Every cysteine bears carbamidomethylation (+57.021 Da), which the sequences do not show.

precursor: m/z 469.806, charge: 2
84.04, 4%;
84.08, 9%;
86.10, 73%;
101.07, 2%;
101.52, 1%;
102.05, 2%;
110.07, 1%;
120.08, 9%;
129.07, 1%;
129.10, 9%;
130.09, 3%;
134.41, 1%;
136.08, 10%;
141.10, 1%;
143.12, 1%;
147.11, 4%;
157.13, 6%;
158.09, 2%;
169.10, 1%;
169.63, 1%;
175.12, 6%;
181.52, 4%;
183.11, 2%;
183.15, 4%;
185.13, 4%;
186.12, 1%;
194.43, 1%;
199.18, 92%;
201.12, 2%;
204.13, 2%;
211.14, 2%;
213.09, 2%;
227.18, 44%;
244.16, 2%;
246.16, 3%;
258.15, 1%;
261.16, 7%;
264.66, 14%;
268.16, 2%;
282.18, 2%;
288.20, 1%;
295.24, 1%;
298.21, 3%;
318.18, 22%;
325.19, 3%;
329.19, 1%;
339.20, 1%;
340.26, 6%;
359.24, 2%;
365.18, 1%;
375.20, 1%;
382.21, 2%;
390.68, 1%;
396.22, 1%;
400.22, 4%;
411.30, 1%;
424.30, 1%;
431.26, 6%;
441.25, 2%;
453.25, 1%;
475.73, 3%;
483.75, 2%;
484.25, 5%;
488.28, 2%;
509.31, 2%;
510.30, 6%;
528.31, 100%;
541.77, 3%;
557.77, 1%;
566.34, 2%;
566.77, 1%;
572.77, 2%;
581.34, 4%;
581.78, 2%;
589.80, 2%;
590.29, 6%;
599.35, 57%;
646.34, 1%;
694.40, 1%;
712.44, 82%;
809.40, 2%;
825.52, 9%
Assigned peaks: 147.11 (y1 +K), 204.13 (y2 +G), 261.16 (y3 +G), 318.18 (y4 +G), 431.26 (y5 +L), 528.31 (y6 +P), 264.66 (y6^2+), 599.35 (y7 +A), 712.44 (y8 +I), 825.52 (y9 +L), 227.18 (b2 +LL), 340.26 (b3 +I), 411.30 (b4 +A), 129.10 (y1-H2O), 130.09 (y1-NH3), 186.12 (y2-H2O), 199.18 (a2), 141.10 (AP-CO internal), 157.13 (IA-CO internal), 169.10 (AP internal), 183.15 (PL-CO internal), 185.13 (IA internal), 211.14 (PL internal), 268.16 (PLG internal), 282.18 (IAP internal), 298.21 (LIA internal), 325.19 (PLGG internal), 339.20 (APLG internal), 382.21 (PLGGG internal), 84.08 (imm. K-NH3), 86.10 (imm. L/I)
Possible identities:
* LLIAPLGGGK [0.99]
Elemental formula: C44H79N11O11 | Calculated monoisotopic mass: 937.5961 Da | Intensity explained: 82% | From protein: Beta-carotene isomerase D27-like C-terminal domain-containing protein (KIW84_064394, A0A9D4WCL2) | Residues: 120-129

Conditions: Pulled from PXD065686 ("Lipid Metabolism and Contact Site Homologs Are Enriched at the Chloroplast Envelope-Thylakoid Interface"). Sample origin: Lathyrus oleraceus. Digestion enzyme: trypsin. What were the spectra measured on? Orbitrap Eclipse.